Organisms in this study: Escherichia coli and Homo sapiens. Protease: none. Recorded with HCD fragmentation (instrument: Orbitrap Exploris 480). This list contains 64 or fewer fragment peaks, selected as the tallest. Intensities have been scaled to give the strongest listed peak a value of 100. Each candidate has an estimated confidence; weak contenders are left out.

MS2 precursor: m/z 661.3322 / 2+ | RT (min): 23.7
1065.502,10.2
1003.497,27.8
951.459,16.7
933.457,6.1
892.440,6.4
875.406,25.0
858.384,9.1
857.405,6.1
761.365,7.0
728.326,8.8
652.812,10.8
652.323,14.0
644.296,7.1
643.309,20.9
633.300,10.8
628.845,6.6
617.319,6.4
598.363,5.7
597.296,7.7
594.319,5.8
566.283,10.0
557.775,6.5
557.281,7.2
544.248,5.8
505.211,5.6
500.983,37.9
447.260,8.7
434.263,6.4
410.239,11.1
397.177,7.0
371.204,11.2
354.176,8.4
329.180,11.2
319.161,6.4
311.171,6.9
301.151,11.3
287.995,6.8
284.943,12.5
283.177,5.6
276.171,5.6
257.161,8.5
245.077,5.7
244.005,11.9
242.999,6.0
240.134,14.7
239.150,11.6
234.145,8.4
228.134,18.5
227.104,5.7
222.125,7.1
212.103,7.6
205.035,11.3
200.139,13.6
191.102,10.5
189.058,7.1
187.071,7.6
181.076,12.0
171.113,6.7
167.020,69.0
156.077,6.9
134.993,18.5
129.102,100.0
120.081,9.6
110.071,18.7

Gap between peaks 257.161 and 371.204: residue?
The gap equals 114.043 and corresponds to asparagine (N), which has a residue mass of 114.043.

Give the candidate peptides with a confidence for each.
KQNPEMFKQTA
Posterior probability: 0.99

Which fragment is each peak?
b8	1003.497
b7	875.406
y8	951.459
b2-NH3	240.134
precursor-H2O^2	652.323
b2-H2O	239.150
y3-H2O	301.151
b3	371.204
precursor-NH3^2	652.812
y2	191.102
y9	1065.502
b9^2	566.283
imm(F)	120.081
b7-NH3	858.384
b6	728.326
y4	447.260
b2	257.161
b3-NH3	354.176
b5	597.296
b9-H2O^2	557.281
internal PEMFKQ	761.365
b9-NH3^2	557.775
y3	319.161
y8-H2O	933.457
b7-H2O	857.405
y5	594.319
internal PEMF	505.211